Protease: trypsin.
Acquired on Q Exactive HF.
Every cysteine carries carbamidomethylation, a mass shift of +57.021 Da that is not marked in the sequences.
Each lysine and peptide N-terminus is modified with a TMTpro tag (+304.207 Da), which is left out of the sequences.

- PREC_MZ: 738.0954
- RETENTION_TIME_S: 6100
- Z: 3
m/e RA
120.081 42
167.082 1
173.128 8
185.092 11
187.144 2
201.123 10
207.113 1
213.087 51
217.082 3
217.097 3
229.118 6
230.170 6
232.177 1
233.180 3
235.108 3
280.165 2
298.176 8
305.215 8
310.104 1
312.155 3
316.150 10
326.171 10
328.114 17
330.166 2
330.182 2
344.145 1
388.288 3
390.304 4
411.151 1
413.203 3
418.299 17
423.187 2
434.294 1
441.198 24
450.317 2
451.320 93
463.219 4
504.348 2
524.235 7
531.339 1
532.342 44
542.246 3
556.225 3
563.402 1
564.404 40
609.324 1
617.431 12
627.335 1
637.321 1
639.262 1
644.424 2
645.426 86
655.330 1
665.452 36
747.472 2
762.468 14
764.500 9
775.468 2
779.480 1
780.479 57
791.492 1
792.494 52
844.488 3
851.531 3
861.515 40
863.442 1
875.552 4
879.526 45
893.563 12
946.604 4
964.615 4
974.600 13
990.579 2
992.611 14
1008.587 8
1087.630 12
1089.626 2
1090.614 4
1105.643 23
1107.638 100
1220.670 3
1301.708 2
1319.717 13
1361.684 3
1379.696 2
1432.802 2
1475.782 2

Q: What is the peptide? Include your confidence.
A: {"LNLFSLDPDIDTLK": 0.99}

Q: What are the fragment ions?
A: 120.081 immonium F | 173.128 internal SL-CO | 185.092 internal DP-CO | 201.123 internal SL | 207.113 internal FS-CO | 213.087 internal DP | 217.082 internal DT | 217.097 internal FS-H2O | 229.118 internal LD | 235.108 internal FS | 305.215 cleaved tag | 312.155 internal IDT-H2O | 316.150 internal SLD | 326.171 internal LDP | 328.114 internal DPD | 330.166 internal IDT | 344.145 internal DID | 390.304 a1 | 413.203 internal SLDP | 418.299 b1 | 434.294 y1-NH3 | 441.198 internal LDPD | 451.320 y1 | 463.219 internal FSLD | 504.348 a2 | 532.342 b2 | 542.246 internal PDIDT | 564.404 y2 | 617.431 a3 | 645.426 b3 | 655.330 internal PDIDTL | 665.452 y3 | 762.468 y4-H2O | 764.500 a4 | 775.468 b4-NH3 | 780.479 y4 | 792.494 b4 | 851.531 a5 | 861.515 b5-H2O | 875.552 y5-H2O | 879.526 b5 | 893.563 y5 | 964.615 a6 | 974.600 b6-H2O | 990.579 y6-H2O | 992.611 b6 | 1008.587 y6 | 1087.630 y7-H2O | 1089.626 b7-H2O | 1090.614 b7-NH3 | 1105.643 y7 | 1107.638 b7 | 1220.670 y8 | 1301.708 b9-H2O | 1319.717 b9 | 1432.802 b10

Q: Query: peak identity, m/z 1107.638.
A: The ion b7 gives the peak at m/z 1107.638; it corresponds to the first 7 residues (LNLFSLD), charge 1+.